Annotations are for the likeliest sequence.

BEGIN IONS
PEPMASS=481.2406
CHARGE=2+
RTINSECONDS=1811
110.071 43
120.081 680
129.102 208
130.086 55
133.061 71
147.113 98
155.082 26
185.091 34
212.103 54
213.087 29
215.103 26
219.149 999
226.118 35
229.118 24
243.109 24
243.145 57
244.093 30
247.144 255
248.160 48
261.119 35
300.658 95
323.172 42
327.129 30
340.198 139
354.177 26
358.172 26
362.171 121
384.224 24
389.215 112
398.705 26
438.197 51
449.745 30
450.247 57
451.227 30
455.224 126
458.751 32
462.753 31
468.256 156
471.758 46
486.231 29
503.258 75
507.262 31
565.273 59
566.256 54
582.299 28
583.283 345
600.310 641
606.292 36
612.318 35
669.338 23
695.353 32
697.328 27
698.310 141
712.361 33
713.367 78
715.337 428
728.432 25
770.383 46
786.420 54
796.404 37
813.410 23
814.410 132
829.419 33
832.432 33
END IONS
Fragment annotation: 133.061 is y1 +N, 261.119 is y2 +Q, 389.215 is y3 +K, 503.258 is y4 +N, 600.310 is y5 +P, 300.658 is y5^2+, 715.337 is y6 +D, 358.172 is y6^2+, 814.410 is y7 +V, 247.144 is b2 +FV, 362.171 is b3 +D, 829.419 is b7, 243.109 is y2-H2O, 244.093 is y2-NH3, 486.231 is y4-NH3, 583.283 is y5-NH3, 697.328 is y6-H2O, 698.310 is y6-NH3, 398.705 is y7-H2O^2+, 219.149 is a2, 185.091 is DP-CO internal, 212.103 is PN internal, 213.087 is DP internal, 215.103 is VD internal, 243.145 is NK internal, 327.129 is DPN internal, 340.198 is PNK internal, 455.224 is DPNK internal, 468.256 is PNKQ internal, 120.081 is immonium F
Ranking:
1) FVDPNKQN - confident, 99%
Mods: none
Elemental formula: C42H64N12O14
Precursor error: +0.2 ppm
Backbone bonds with an ion: 7 of 7
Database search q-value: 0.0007
Protein's organism: Homo sapiens
Neutral mass: 960.467 Da
Order not shown by the fragments: none

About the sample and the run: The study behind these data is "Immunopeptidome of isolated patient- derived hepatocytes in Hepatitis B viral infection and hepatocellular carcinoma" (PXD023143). The sample was taken from Homo sapiens. Conditions of this sample: extract: HLA-I bound peptides (immunoprecipitation). Proteolytic digestion was not part of the sample preparation. Setup: Orbitrap Fusion Lumos, HCD.